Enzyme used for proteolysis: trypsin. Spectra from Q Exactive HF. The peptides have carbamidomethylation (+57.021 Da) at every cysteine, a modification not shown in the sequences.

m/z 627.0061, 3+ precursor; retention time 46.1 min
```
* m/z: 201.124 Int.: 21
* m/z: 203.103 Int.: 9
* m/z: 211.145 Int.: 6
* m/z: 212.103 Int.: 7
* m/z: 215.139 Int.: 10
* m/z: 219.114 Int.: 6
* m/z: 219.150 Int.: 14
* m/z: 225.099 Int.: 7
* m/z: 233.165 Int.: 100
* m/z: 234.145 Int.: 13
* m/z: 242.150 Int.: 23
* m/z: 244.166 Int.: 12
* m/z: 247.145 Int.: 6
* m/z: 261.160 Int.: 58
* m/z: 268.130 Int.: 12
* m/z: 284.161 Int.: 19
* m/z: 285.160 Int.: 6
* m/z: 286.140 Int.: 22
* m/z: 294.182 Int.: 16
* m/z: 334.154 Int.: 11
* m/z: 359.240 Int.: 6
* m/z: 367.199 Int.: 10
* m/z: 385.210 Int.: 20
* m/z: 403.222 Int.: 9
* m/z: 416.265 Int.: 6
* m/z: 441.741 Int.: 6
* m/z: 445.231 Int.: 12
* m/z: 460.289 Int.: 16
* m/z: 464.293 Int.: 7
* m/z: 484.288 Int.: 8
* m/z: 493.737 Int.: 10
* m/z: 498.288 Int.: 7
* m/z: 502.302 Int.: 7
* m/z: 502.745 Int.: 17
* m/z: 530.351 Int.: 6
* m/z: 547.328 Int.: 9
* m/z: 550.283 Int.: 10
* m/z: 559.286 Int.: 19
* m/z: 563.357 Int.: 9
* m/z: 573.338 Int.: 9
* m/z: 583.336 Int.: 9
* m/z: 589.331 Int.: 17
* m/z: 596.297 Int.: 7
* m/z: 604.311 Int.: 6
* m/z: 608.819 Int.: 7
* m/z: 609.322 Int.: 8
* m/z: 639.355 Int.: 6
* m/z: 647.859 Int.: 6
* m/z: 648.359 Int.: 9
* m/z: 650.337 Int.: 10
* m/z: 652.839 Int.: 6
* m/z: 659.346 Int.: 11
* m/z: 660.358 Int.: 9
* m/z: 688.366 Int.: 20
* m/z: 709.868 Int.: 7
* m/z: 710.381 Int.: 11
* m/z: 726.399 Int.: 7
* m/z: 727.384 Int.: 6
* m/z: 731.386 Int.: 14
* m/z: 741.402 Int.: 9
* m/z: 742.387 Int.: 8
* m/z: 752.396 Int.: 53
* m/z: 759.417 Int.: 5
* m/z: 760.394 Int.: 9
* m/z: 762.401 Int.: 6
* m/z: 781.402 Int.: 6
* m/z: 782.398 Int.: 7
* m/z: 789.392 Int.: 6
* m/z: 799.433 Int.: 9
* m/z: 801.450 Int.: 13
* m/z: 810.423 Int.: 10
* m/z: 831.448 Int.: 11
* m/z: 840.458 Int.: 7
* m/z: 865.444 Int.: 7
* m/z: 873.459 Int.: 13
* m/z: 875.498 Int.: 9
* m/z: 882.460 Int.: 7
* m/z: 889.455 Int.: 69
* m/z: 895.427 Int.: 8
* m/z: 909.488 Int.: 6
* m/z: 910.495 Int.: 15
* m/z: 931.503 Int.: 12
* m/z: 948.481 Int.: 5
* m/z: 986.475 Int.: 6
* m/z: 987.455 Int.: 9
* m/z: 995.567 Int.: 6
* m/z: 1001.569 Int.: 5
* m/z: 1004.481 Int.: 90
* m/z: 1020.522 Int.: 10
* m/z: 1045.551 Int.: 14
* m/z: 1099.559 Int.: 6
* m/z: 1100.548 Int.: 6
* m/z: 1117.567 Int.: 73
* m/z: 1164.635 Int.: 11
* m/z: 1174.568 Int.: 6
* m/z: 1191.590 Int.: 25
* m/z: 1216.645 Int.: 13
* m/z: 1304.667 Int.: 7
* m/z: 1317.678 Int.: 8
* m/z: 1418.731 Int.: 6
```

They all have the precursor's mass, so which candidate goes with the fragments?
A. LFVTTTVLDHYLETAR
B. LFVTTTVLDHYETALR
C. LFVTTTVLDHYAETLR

LFVTTTVLDHYETALR, listed as B. Matched ions (b and y): 16 for A, 18 for B and 16 for C.

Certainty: 0.99
Fragment ions: 201.124 -> internal VT | 203.103 -> internal TT | 219.150 -> internal FV-CO | 233.165 -> a2 | 247.145 -> internal FV | 261.160 -> b2 | 359.240 -> y3 | 403.222 -> internal VTTT | 445.231 -> y7²⁺ | 460.289 -> y4 | 493.737 -> y8-H2O²⁺ | 502.745 -> y8²⁺ | 550.283 -> y9-H2O²⁺ | 559.286 -> y9²⁺ | 589.331 -> y5 | 608.819 -> y10²⁺ | 609.322 -> y10²⁺ isotope | 650.337 -> y11-H2O²⁺ | 659.346 -> y11²⁺ | 709.868 -> y12²⁺ | 752.396 -> y6 | 760.394 -> y13²⁺ | 889.455 -> y7 | 986.475 -> y8-H2O | 987.455 -> y8-NH3 | 1004.481 -> y8 | 1099.559 -> y9-H2O | 1100.548 -> y9-NH3 | 1117.567 -> y9 | 1216.645 -> y10 | 1317.678 -> y11 | 1418.731 -> y12